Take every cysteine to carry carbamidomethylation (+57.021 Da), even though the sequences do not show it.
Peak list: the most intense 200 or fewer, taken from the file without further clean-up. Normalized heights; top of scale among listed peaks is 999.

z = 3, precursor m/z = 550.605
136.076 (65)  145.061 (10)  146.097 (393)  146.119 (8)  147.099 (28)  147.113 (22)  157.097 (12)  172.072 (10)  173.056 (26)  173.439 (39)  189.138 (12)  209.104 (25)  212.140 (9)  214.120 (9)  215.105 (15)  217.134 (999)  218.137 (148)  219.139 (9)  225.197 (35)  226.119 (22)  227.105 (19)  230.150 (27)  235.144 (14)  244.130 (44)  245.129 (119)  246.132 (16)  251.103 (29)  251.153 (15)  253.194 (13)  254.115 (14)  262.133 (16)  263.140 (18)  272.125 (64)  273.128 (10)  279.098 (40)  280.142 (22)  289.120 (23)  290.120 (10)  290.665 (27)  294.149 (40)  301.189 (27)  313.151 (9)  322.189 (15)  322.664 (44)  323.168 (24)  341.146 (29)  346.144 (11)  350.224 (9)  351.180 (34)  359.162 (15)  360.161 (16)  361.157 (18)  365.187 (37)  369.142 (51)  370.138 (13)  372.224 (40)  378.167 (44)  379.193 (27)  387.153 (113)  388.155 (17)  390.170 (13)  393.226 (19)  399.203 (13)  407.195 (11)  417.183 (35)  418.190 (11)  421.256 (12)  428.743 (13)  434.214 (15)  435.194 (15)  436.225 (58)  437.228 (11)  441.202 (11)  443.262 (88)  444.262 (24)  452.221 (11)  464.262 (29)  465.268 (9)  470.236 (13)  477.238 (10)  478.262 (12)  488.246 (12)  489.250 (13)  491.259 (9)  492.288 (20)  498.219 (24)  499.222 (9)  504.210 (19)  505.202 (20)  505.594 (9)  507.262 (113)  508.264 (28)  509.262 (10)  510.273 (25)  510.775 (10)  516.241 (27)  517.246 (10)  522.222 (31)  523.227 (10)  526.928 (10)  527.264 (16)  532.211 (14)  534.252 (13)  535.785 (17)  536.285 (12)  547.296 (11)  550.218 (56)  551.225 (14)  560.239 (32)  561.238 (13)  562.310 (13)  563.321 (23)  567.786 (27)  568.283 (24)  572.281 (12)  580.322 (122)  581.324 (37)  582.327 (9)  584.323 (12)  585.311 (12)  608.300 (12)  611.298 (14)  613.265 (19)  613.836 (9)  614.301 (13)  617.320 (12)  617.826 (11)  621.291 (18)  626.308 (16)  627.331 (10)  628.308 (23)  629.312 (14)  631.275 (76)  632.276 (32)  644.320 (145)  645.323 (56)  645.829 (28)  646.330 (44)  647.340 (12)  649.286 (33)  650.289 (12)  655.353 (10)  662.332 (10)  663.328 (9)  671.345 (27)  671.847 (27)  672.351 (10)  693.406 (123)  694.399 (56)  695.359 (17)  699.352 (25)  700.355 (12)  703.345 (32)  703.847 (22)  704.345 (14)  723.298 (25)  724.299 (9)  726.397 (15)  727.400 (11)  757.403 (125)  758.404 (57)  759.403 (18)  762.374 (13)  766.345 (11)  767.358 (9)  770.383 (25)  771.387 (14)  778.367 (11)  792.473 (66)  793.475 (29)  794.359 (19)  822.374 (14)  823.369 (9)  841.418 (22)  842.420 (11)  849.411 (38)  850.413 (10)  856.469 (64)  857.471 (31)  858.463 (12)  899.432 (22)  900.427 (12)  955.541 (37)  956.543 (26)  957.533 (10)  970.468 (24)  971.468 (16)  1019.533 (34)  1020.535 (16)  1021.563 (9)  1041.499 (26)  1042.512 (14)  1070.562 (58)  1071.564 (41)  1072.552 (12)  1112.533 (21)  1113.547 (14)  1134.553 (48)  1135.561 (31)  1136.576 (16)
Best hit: [Delta:H(2)C(2)]-AFDGVDYVIHAAAM[Oxidation]K
Match probability: 85%
Next best: another sequence or form (15%)
Theoretical neutral mass: 1648.7919 Da
Explained intensity: 65%
Source protein: UDP-N-acetylglucosamine 4,6-dehydratase (pseB, Q8R6G1)
Organism: Fusobacterium nucleatum
Residues the ladder does not order: A1-F2
Fragment ions:
mz,ion
136.076,imm Y
145.061,internal DG-CO
147.113,y1+
157.097,internal GV
173.056,internal DG
209.104,internal HA
214.120,internal AAA
215.105,internal VD
217.134,a2+
218.137,a2+ isotope
219.139,a2+ 2nd isotope
230.150,y2-CH4SO+
235.144,internal YV-CO
245.129,b2+
246.132,b2+ isotope
251.103,internal DY-CO
251.153,internal IH
263.140,internal YV
272.125,internal DGV
273.128,internal DGV isotope
279.098,internal DY
280.142,internal HAA
290.120,internal AAM[Oxidation]
290.665,y6-CH4SO++
294.149,y2+
301.189,y3-CH4SO+
322.189,internal IHA
322.664,y6++
323.168,y6++ isotope
351.180,internal HAAA
360.161,b3+
361.157,internal AAAM[Oxidation]
365.187,y3+
372.224,y4-CH4SO+
378.167,internal VDY
387.153,internal DGVD
388.155,internal DGVD isotope
393.226,internal IHAA
417.183,b4+
421.256,internal VIHA
428.743,y8++
436.225,y4+
437.228,y4+ isotope
443.262,y5-CH4SO+
444.262,y5-CH4SO+ isotope
477.238,internal VDYV
507.262,y5+
508.264,y5+ isotope
510.273,y9++
510.775,y9++ isotope
516.241,b5+
517.246,b5+ isotope
535.785,y10-CH4SO++
536.285,y10-CH4SO++ isotope
567.786,y10++
568.283,y10++ isotope
572.281,b10++
580.322,y6-CH4SO+
581.324,y6-CH4SO+ isotope
582.327,y6-CH4SO+ 2nd isotope
613.265,b6-H2O+
617.320,y11++
617.826,y11++ isotope
631.275,b6+
632.276,b6+ isotope
644.320,y6+
645.323,y6+ isotope
646.330,y6+ 2nd isotope
671.345,y13-CH4SO++
671.847,y13-CH4SO++ isotope
672.351,y13-CH4SO++ 2nd isotope
693.406,y7-CH4SO+
703.345,y13++
703.847,y13++ isotope
704.345,y13++ 2nd isotope
757.403,y7+
758.404,y7+ isotope
759.403,y7+ 2nd isotope
792.473,y8-CH4SO+
793.475,y8-CH4SO+ isotope
856.469,y8+
857.471,y8+ isotope
955.541,y9-CH4SO+
956.543,y9-CH4SO+ isotope
1019.533,y9+
1020.535,y9+ isotope
1070.562,y10-CH4SO+
1071.564,y10-CH4SO+ isotope
1134.553,y10+
1135.561,y10+ isotope

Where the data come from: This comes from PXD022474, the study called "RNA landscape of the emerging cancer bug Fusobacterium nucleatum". This one is from Fusobacterium nucleatum subsp. nucleatum ATCC 23726. Sample conditions: strain: ATCC 23726. Digested with trypsin. Instrument: Orbitrap Fusion (fragmentation by HCD).